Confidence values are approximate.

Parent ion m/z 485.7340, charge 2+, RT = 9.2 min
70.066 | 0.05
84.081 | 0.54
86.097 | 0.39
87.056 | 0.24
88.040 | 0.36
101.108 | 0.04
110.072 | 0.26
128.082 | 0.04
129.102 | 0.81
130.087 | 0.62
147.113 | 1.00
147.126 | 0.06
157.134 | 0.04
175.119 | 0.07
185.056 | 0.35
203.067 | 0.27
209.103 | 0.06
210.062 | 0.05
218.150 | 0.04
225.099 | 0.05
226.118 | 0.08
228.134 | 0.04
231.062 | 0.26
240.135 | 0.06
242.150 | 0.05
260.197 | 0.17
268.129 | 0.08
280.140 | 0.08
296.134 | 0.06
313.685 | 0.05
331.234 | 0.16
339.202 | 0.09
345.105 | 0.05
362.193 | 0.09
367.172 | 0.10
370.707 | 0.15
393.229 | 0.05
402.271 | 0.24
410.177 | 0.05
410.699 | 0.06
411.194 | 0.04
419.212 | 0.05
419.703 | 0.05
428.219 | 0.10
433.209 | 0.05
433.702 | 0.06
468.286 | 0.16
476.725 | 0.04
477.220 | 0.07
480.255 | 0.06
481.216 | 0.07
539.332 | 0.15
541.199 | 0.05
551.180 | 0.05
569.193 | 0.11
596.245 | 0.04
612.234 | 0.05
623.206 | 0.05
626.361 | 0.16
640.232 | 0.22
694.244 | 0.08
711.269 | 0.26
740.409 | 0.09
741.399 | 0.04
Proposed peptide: DDNSHAALK
Assignment confidence: 99%
Elemental formula: C39H63N13O16
Precursor error: +1.9 ppm
Intensity explained: 82%
Bonds covered: 8 of 8
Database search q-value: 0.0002
Source protein: Uncharacterized protein F37A4.1 (F37A4.1, P41879)
Assignments:
147.113	y1
129.102	y1-18
130.087	y1-17
84.081	imm K-17
86.097	imm L/I
88.040	a1
203.067	a2
110.072	imm H
711.269	b7
231.062	b2
402.271	y4
87.056	imm N
640.232	b6
260.197	y2
626.361	y6
331.234	y3
539.332	y5
370.707	y7^2
569.193	b5
367.172	SHAA internal
428.219	y8^2
362.193	y7-17^2
740.409	y7
280.140	HAA internal
694.244	b7-17
477.220	p-17^2
296.134	SHA internal
209.103	HA internal
612.234	a6
313.685	y6^2
419.212	y8-18^2
410.177	NSHA internal
551.180	b5-18
541.199	a5
225.099	SH internal
623.206	b6-17
419.703	y8-17^2
345.105	b3
476.725	p-18^2
101.108	imm K

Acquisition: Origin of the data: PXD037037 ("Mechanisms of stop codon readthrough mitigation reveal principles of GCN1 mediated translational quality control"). The study's record names Caenorhabditis elegans and Homo sapiens. enzyme=trypsin. Tandem mass spectra were obtained on Q Exactive HF by means of HCD fragmentation.